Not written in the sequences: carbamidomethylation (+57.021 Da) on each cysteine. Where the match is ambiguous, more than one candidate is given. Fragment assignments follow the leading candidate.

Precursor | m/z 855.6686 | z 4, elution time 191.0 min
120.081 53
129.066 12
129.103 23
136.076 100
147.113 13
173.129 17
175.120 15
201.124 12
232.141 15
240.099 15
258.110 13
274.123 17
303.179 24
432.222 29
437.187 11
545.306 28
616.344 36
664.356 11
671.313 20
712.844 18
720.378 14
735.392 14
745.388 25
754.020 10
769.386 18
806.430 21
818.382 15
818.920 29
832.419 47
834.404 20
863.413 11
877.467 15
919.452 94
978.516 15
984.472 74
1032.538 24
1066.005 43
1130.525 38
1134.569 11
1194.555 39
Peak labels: y1 +R = 175.120, y2 +G = 232.141, y3 +A = 303.179, y4 +E = 432.222, y5 +L = 545.306, y6 +A = 616.344, y7 +E = 745.388, y8 +S = 832.419, y9 +S = 919.452, y10 +L = 1032.538, b6 = 671.313, b7 +F = 818.382, b12++ = 712.844, b13++ +L = 769.386, b14++ +V = 818.920, b17++ +SDE = 984.472, b18++ +Y = 1066.005, b19++ +E = 1130.525, b19+++ = 754.020, b20++ +Q = 1194.555, b21+++ +L = 834.404, b22+++ +S = 863.413, internal AG = 129.066, internal LS-CO = 173.129, internal LS = 201.124, internal EQ-H2O = 240.099, internal EQ = 258.110, internal LC = 274.123, F immonium = 120.081, Y immonium = 136.076
Peptide call: RANVDDFPLCVHLVSDEYEQLSSEALEAGR
Assignment confidence: 0.99
Error: +10.3 ppm
Explained intensity: 86%
Backbone bonds with an ion: 18 of 29
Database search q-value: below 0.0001
Protein match: Large ribosomal subunit protein uL16 (QM, Q95P53)
Organism: Bombyx mori
Residues the ladder does not order: R1-D6, P8-H12, S15-E17

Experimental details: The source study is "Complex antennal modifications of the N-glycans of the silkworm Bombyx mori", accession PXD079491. The material is from Bombyx mori. Sample conditions: extract: HILIC glycopeptide enrichment, trypsin in-solution digest. Proteins were cut into peptides with trypsin. Acquired on Q Exactive HF with HCD.